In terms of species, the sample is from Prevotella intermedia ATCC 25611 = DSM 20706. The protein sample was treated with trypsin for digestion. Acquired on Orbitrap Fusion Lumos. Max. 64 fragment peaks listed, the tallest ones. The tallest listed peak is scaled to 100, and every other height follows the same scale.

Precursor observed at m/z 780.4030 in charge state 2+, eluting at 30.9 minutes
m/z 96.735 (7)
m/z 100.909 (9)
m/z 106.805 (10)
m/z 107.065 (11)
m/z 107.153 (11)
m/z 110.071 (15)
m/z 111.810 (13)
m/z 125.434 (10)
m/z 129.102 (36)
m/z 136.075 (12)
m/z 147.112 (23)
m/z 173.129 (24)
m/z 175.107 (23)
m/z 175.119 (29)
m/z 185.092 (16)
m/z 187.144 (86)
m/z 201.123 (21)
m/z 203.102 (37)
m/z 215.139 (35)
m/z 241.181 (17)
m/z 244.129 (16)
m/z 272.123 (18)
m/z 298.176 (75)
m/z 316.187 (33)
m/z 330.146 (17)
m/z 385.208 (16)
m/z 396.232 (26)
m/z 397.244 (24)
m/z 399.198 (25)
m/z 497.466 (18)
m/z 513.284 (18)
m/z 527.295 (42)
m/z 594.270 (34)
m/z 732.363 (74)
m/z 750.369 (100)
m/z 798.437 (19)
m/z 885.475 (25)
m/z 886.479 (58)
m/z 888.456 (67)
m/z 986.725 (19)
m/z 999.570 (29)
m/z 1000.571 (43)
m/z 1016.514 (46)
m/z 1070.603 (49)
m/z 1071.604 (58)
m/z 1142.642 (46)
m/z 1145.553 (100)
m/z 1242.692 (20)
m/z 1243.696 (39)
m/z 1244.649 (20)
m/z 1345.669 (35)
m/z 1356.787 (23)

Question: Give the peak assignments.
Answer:
- 175.12: y1
- 187.14: a2
- 215.14: b2
- 298.18: b3-H2O
- 316.19: b3
- 397.24: b4-H2O
- 732.36: y7
- 885.48: b9
- 888.46: y9
- 1016.51: y10
- 1145.55: y11
- 1345.67: y13

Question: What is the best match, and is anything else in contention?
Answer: TITVEQGVGVGETNR
Confidence in the match: firm

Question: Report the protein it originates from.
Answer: Hemin-binding protein (PIOMA14_I_1548, A0A0S3UKL2), residues 261 to 275; number of other genes with the same peptide: 11.

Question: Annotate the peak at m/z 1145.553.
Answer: m/z 1145.553 is y11: the last 11 residues (EQGVGVGETNR), charge 1+.

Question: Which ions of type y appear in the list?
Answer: y1, y7, y9, y10, y11 and y13.

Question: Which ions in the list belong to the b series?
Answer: b2, b3 and b9.